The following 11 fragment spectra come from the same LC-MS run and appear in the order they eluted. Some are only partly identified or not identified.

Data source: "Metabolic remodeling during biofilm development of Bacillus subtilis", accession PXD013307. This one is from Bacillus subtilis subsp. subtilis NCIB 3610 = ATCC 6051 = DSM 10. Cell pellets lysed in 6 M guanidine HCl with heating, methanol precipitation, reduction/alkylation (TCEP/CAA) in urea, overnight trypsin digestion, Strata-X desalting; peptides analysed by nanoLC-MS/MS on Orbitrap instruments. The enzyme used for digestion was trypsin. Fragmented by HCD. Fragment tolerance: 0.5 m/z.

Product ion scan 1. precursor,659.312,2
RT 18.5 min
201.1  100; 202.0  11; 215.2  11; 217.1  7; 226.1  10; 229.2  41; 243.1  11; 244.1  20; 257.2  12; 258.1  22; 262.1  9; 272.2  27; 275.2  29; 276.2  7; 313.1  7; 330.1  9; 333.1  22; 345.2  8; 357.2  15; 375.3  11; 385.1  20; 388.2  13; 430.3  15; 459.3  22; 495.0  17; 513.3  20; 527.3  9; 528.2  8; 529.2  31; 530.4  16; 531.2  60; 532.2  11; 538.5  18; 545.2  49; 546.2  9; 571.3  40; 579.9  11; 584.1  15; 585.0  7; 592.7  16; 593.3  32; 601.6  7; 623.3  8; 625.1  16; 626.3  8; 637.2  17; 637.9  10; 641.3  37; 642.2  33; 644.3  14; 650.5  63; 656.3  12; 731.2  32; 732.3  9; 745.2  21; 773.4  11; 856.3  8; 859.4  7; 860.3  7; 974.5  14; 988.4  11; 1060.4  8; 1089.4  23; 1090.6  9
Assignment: EAENEAEK[Butyryl]AEK
Assignment confidence: favoured, 75%
Other contenders: EAENEAEKAEK[Butyryl] [outside chance, 5%]; something unlisted [outside chance, 20%]
Ion assignments, taking the likeliest candidate: y4 at 545.2 | y6 at 745.2 | y8 at 988.4 | b2 at 201.1 | b3 at 330.1 | b6 at 644.3 | b7 at 773.4 | y2-H2O at 258.1 | y4-H2O at 527.3 | y5-H2O at 656.3 | b3-NH3 at 313.1 | prec-H2O++ at 650.5 | y4 iso1 at 546.2

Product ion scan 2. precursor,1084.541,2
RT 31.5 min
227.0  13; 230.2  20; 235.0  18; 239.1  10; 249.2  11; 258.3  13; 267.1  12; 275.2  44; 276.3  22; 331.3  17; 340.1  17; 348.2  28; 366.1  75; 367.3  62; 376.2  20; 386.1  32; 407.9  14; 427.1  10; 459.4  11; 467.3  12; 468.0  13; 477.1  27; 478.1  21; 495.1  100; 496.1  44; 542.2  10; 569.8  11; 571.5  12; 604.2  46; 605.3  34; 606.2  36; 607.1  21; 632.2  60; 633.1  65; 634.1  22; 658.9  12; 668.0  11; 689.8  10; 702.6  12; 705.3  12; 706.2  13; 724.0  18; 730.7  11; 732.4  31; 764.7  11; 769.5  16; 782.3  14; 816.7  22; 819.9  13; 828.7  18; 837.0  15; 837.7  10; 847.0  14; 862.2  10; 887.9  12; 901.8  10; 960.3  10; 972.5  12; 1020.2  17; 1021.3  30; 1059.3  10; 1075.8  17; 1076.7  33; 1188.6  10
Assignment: DLHEHPELSFQEVETTKK with an M+1 precursor
Assignment confidence: probable, 90%
Ion assignments: y2 at 275.2 | y3 at 376.2 | y5 at 606.2 | y6 at 705.3 | b3 at 366.1 | b4 at 495.1 | b5 at 632.2 | b3-H2O at 348.2 | a5 at 604.2 | y4 or b4-H2O at 477.1 | y14++ or b14-H2O++ at 837.0 | b4 iso1 at 496.1

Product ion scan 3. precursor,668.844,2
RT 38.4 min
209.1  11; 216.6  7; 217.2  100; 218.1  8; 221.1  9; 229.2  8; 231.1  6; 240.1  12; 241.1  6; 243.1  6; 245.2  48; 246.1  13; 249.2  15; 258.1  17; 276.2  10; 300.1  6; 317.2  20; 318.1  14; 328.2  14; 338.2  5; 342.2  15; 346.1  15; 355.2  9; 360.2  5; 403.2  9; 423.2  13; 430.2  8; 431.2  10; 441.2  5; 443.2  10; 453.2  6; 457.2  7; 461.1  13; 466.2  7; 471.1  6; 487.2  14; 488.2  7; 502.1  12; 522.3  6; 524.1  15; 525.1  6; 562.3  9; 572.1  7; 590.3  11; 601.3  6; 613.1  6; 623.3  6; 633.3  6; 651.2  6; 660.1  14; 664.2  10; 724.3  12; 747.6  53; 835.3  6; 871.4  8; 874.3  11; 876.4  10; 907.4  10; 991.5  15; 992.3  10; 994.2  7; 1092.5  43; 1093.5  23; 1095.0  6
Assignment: PFTDEPYGIAVK
Assignment confidence: secure, 99%
Ion assignments: y3 at 317.2 | y4 at 430.2 | y5 at 487.2 | y7 at 747.6 | y8 at 876.4 | y9 at 991.5 | y10 at 1092.5 | b2 at 245.2 | b3 at 346.1 | b4 at 461.1 | b5 at 590.3 | b8 at 907.4 | y2-NH3 at 229.2 | y3-NH3 at 300.1 | y6-NH3 at 633.3 | b3-H2O at 328.2 | b4-H2O at 443.2 | b5-H2O at 572.1 | a2 at 217.2 | a5 at 562.3 | prec-H2O++ at 660.1 | y9 iso1 at 992.3 | y10 iso1 at 1093.5

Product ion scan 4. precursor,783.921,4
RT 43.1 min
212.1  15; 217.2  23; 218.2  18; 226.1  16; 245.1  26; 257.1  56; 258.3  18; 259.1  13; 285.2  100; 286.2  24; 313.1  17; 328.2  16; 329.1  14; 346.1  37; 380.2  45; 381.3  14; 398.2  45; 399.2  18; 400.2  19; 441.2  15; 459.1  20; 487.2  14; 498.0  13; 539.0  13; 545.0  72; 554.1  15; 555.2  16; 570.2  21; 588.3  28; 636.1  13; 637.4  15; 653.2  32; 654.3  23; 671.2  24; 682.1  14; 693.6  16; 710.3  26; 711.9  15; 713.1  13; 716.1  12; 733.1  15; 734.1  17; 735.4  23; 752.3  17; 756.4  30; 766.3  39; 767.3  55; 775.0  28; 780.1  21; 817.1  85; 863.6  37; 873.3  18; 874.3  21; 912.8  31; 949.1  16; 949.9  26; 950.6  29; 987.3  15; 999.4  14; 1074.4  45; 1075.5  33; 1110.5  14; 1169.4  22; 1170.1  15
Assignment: HFLFHIAQLYDDPVRRPHLTSELGAAK with an M+1 precursor
Assignment confidence: secure, 98%
Ion assignments: y2 at 218.2 | y4 at 346.1 | y6 at 588.3 | y15+++ at 545.0 | y16++ at 874.3 | y20+++ at 756.4 | y23+++ at 863.6 | b2 at 285.2 | b3 at 398.2 | b8++ at 498.0 | b10++ at 636.1 | b11++ at 693.6 | y4-H2O at 328.2 | b3-H2O at 380.2 | a2 at 257.1 | b3-H2O iso1 at 381.3

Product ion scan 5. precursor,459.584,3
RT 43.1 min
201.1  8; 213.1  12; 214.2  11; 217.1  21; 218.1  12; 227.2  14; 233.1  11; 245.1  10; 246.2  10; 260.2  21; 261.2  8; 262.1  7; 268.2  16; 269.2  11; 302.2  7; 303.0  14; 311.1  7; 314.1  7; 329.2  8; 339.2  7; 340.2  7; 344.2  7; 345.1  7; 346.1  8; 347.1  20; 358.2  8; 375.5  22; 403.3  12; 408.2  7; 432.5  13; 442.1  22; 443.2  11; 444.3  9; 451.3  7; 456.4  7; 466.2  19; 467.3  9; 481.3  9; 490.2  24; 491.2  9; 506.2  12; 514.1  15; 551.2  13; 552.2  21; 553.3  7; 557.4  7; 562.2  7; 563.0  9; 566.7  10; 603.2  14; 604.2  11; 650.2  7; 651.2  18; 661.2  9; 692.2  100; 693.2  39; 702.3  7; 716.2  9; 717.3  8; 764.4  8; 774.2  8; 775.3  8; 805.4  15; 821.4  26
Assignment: GLT[Dehydrated]PYFLHYGVK
Assignment confidence: favoured, 80%
Other contenders: something unlisted [outside chance, 20%]
Ion assignments: y2 at 246.2 | y3 at 303.0 | y4 at 466.2 | y5 at 603.2 | y5++ at 302.2 | y6 at 716.2 | y9++ at 562.2 | b5 at 514.1 | b6 at 661.2 | b7 at 774.2 | b8++ at 456.4

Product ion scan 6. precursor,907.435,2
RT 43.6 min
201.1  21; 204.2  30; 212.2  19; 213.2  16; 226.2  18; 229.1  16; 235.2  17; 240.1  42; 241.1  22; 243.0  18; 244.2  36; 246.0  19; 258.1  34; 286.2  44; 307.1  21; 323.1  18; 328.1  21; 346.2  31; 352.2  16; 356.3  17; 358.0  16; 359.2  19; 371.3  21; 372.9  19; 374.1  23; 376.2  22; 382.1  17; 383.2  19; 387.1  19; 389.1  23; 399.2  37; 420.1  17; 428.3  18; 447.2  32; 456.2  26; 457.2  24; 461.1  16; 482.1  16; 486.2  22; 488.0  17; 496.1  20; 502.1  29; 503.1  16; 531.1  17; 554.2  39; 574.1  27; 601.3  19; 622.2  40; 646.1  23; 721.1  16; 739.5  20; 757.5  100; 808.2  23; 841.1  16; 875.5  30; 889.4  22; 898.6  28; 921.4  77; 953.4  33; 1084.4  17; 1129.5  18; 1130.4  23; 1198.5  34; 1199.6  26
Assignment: GLDINMGC[Carbamidomethyl]PVPNVAGN[Deamidated]GK
Assignment confidence: favoured, 80%
Other contenders: something unlisted [outside chance, 20%]
Ion assignments: y2 at 204.2 | y4 at 376.2 | y5 at 447.2 | y8 at 757.5 | y10 at 953.4 | b3 at 286.2 | b4 at 399.2 | y4-NH3 at 359.2 | y8-H2O at 739.5 | b5-NH3 at 496.1 | a3 at 258.1 | a4 at 371.3 | prec-H2O++ at 898.6

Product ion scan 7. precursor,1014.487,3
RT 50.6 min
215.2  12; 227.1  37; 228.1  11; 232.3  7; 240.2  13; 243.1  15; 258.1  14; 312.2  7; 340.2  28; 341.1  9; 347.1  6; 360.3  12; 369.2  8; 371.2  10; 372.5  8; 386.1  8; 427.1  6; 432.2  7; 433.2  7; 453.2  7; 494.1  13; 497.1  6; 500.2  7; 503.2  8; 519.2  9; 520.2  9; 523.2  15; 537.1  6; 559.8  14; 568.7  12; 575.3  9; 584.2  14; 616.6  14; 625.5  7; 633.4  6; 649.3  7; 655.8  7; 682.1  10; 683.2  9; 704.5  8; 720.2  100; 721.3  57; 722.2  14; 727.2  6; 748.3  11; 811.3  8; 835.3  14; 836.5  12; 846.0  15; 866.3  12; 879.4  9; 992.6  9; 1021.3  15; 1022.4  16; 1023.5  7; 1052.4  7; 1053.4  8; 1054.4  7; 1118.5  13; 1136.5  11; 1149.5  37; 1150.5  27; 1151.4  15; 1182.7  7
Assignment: LEQEQVK[Butyryl]QQEPEILEEWDPEFGDR
Assignment confidence: probable, 85%
Other contenders: something unlisted [outside chance, 15%]
Ion assignments: y3 at 347.1 | y4 at 494.1 | y5++ at 312.2 | y6 at 720.2 | y7 at 835.3 | y8 at 1021.3 | y14++ at 866.3 | b2 at 243.1 | b3 at 371.2 | b4 at 500.2 | b6 at 727.2 | b8 at 1053.4 | b10++ at 655.8 | b11++ at 704.5 | y18-NH3++ or y18-H2O++ at 1149.5 | y6 iso1 at 721.3

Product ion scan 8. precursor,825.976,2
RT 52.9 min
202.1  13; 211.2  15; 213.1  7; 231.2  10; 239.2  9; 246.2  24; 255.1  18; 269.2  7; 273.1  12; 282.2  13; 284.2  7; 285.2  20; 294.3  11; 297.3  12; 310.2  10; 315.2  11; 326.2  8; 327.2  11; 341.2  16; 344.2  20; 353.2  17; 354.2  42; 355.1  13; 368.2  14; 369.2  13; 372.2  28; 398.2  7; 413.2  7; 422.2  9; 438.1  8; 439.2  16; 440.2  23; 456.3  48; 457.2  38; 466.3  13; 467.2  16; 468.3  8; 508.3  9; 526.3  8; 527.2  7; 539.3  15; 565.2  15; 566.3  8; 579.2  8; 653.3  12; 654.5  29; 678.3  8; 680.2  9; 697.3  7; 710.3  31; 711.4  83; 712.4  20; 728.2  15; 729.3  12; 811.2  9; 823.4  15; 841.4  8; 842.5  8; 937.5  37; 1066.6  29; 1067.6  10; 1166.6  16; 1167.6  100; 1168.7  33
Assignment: no confident match

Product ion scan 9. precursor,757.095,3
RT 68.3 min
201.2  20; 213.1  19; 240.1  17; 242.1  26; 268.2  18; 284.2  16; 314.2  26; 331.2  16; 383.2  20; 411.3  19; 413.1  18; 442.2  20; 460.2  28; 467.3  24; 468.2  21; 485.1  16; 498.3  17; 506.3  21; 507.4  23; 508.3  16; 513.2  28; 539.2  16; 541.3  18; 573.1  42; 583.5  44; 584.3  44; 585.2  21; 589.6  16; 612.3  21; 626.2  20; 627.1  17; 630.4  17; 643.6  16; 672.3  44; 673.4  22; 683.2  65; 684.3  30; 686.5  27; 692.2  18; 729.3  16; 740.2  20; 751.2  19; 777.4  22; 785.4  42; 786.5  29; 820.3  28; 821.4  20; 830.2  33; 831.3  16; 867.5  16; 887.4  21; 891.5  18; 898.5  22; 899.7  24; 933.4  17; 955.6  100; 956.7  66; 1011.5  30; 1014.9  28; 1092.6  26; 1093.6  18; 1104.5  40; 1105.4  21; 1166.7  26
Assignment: AGDK[Butyryl]AAVFGC[Carbamidomethyl]GPIGLLVIEALK
Assignment confidence: uncertain, 45%
Other contenders: something unlisted [uncertain, 55%]
Ion assignments: y3 at 331.2 | y4 at 460.2 | y5 at 573.1 | y6 at 672.3 | y7 at 785.4 | y8 at 898.5 | y9 at 955.6 | y11++ at 583.5 | y12++ at 612.3 | b4 at 442.2 | b5 at 513.2 | b6 at 584.3 | b7 at 683.2 | b8 at 830.2 | b9 at 887.4 | b11 at 1104.5 | b14++ at 686.5 | y2-H2O at 242.1 | prec-H2O+++ at 751.2 | b6 iso1 at 585.2 | y6 iso1 at 673.4 | b7 iso1 at 684.3 | b8 iso1 at 831.3 | y9 iso1 at 956.7 | b11 iso1 at 1105.4

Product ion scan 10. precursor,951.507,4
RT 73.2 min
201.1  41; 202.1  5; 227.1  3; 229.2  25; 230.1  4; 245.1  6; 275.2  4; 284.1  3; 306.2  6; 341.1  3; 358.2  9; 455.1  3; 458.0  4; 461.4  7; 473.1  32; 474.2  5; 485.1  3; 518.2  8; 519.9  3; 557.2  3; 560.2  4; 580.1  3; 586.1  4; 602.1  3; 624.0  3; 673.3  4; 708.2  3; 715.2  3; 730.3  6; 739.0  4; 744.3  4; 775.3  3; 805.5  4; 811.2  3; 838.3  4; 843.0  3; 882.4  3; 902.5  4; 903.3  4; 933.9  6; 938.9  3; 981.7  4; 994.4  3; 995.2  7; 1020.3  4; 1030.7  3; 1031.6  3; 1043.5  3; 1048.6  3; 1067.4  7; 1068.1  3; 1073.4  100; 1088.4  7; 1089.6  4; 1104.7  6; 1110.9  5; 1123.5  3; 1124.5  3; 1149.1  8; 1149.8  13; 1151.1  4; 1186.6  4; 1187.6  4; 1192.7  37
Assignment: DIEDIPESVREGLTFILASHLDEVLEHALVGEKK with an M+1 precursor
Assignment confidence: probable, 90%
Ion assignments: y2 at 275.2 | y4 at 461.4 | y5 at 560.2 | y31+++ at 1149.1 | b2 at 229.2 | b3 at 358.2 | b4 at 473.1 | b5 at 586.1 | b19++ at 1043.5 | a2 at 201.1 | b4 iso1 at 474.2

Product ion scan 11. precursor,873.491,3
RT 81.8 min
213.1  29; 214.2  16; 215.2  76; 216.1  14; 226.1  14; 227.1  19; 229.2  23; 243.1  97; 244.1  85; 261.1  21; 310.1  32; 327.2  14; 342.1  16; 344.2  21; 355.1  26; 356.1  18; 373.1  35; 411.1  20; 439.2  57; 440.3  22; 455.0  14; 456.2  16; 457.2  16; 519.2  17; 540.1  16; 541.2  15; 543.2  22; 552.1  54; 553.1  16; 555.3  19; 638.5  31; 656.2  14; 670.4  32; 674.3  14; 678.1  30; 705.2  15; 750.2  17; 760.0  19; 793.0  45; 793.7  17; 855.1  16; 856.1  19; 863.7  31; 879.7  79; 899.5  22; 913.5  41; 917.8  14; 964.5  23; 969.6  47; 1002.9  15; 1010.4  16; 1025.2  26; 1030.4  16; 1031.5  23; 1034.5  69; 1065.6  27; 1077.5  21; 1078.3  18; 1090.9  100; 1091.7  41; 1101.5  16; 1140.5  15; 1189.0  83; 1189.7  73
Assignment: no confident match